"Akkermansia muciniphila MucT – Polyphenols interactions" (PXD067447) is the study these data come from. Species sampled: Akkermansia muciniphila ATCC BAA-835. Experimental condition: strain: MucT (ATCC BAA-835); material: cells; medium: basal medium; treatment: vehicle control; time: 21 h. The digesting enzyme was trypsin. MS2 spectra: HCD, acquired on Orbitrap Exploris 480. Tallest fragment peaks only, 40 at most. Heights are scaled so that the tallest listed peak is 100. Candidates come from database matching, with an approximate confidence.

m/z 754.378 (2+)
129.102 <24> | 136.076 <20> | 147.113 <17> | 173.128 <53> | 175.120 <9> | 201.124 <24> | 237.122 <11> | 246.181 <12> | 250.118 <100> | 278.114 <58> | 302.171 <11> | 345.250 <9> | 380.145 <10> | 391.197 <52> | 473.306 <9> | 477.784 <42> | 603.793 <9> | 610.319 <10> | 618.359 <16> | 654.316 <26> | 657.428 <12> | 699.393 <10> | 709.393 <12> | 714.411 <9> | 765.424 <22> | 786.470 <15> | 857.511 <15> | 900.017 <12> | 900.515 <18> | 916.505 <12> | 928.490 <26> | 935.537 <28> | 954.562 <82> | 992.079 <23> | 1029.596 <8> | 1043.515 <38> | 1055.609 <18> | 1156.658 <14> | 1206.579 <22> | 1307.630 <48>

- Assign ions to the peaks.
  {"173.13": "a2", "1307.63": "y10", "1043.52": "y8", "654.32": "y10²⁺", "928.49": "y7", "201.12": "b2", "1206.58": "y9", "765.42": "y6", "136.08": "imm(Y)", "618.36": "y5", "302.17": "b3", "380.15": "int(TYD)", "175.12": "y1", "603.79": "y9²⁺"}

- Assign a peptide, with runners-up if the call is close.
  TVTYDYFSIKDR, 99%
Likely co-fragmented peptide: NYLAGKLTDKTTPAEALQVVK (3+, m/z 754.09): y1 147.11, y2 246.18, b2 278.11, y3 345.25, b3 391.20, y4 473.31, y6 657.43, y7 786.47, y8 857.51, y9 954.56, y10 1055.61, y11 1156.66